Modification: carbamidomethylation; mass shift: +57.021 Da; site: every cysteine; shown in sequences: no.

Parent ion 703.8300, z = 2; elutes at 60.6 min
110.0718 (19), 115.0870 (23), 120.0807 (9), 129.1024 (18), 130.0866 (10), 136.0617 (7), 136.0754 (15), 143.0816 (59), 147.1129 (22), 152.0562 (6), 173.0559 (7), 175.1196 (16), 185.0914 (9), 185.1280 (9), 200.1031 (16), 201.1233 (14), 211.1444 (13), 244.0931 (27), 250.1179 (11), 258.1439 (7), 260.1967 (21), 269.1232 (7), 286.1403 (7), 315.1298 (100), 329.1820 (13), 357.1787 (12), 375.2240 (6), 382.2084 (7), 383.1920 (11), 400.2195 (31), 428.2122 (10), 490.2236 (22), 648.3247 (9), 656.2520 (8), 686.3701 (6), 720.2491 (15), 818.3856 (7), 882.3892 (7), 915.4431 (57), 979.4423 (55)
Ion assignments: {"115.0870": "a2", "129.1024": "y1-H2O", "130.0866": "y1-NH3", "143.0816": "b2", "147.1129": "y1", "173.0559": "internal GD", "185.0914": "internal PS", "200.1031": "b3", "211.1444": "internal IP", "244.0931": "internal AGD", "260.1967": "y2", "286.1403": "internal GDI", "315.1298": "b4", "357.1787": "internal AGDI", "375.2240": "y3", "383.1920": "internal GDIP", "400.2195": "a5", "428.2122": "b5", "490.2236": "y9++", "648.3247": "y6", "818.3856": "y8-CH4SO", "882.3892": "y8", "915.4431": "y9-CH4SO", "979.4423": "y9"}
Best match: AAGDIPSM(+15.99)SADDLK 0.98
PTMs: oxidation on M8 | Molecular formula: C57H95N15O24S | Precursor error: +4.2 ppm | Matched intensity: 77% | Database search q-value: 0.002

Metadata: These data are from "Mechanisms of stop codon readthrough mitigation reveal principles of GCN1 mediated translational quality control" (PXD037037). The study covers Caenorhabditis elegans and Homo sapiens. The peptides result from digestion with trypsin. Spectra were recorded on Q Exactive HF using HCD fragmentation.